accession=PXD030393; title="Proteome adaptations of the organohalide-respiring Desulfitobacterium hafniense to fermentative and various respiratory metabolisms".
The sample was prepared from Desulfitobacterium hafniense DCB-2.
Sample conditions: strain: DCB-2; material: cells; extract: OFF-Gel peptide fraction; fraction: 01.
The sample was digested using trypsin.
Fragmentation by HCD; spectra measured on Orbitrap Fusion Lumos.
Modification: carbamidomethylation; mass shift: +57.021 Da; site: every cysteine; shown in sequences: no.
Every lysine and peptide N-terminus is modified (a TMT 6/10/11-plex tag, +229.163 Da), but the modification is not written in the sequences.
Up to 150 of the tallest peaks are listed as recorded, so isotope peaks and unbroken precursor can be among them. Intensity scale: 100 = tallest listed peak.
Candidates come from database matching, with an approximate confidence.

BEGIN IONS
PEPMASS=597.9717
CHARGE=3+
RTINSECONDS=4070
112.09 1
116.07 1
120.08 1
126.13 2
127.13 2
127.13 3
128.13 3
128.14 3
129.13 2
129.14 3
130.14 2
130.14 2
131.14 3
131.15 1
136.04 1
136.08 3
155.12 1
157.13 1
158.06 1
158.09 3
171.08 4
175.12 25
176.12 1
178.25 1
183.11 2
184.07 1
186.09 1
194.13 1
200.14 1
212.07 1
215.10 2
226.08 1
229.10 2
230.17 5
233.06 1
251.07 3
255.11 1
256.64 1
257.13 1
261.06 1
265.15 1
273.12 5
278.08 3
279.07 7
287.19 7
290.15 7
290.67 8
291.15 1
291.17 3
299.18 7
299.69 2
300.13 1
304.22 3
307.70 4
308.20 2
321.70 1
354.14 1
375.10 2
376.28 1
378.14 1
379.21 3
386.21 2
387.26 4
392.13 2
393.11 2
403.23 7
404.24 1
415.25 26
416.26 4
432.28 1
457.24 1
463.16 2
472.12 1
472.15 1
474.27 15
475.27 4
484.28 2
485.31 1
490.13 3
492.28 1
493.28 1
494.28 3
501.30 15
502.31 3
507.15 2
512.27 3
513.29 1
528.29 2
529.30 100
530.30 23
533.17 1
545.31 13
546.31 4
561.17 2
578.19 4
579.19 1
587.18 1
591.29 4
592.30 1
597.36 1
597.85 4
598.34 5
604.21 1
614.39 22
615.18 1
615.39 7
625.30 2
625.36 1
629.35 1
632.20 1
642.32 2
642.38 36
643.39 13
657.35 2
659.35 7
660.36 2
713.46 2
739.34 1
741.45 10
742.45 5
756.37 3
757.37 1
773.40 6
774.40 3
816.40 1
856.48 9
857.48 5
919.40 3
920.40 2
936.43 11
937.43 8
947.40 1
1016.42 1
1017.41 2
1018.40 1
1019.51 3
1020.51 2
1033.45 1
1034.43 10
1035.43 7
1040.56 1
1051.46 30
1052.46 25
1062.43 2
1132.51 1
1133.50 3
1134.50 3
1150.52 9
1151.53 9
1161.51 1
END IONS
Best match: GQNIVDM[+31.9898]NNAAIDR
Match probability: 90%
Modified residues: dioxidation on M7
Theoretical neutral mass: 1790.8784 Da
Intensity explained: 83%
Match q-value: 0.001
Organism: Desulfitobacterium hafniense
Precursor neutral mass: 1790.893 Da
Order taken from the database: none
Explained peaks: 112.09: Imm-R-17 | 126.13: reporter | 127.13: reporter | 127.13: reporter | 128.13: reporter | 128.14: reporter | 129.13: reporter | 129.14: reporter | 130.14: reporter | 130.14: reporter | 131.14: reporter | 131.15: reporter | 158.09: y(1)-17 | 175.12: y(1) | 176.12: y(1) 13C | 186.09: int. NA | 215.10: int. VD | 229.10: int. NN | 230.17: whole tag | 251.07: int. DM[+31.9898]-28 | 257.13: int. NAA | 273.12: y(2)-17 | 278.08: int. M[+31.9898]N | 279.07: int. DM[+31.9898] | 287.19: b(1) | 290.15: y(2) | 291.15: y(2) 13C | 300.13: int. NNA | 378.14: int. VDM[+31.9898] | 386.21: y(3)-17 | 387.26: a(2) | 392.13: int. M[+31.9898]NN | 393.11: int. DM[+31.9898]N | 403.23: y(3) | 404.24: y(3) 13C | 415.25: b(2) | 416.26: b(2) 13C | 457.24: y(4)-17 | 463.16: int. M[+31.9898]NNA | 474.27: y(4) | 475.27: y(4) 13C | 501.30: a(3) | 502.31: a(3) 13C | 507.15: int. DM[+31.9898]NN | 512.27: b(3)-17 | 529.30: b(3) | 530.30: b(3) 13C | 545.31: y(5) | 546.31: y(5) 13C | 614.39: a(4) | 615.39: a(4) 13C | 625.36: b(4)-17 | 642.32: y(6)-17 | 642.38: b(4) | 643.39: b(4) 13C | 659.35: y(6) | 660.36: y(6) 13C | 713.46: a(5) | 741.45: b(5) | 742.45: b(5) 13C | 756.37: y(7)-17 | 757.37: y(7)-17 13C | 773.40: y(7) | 774.40: y(7) 13C | 856.48: b(6) | 857.48: b(6) 13C | 919.40: y(8)-17 | 920.40: y(8)-17 13C | 936.43: y(8) | 937.43: y(8) 13C | 1019.51: b(7) | 1020.51: b(7) 13C | 1033.45: y(9)-18 | 1034.43: y(9)-17 | 1035.43: y(9)-17 13C | 1051.46: y(9) | 1052.46: y(9) 13C | 1132.51: y(10)-18 | 1133.50: y(10)-17 | 1134.50: y(10)-17 13C | 1150.52: y(10) | 1151.53: y(10) 13C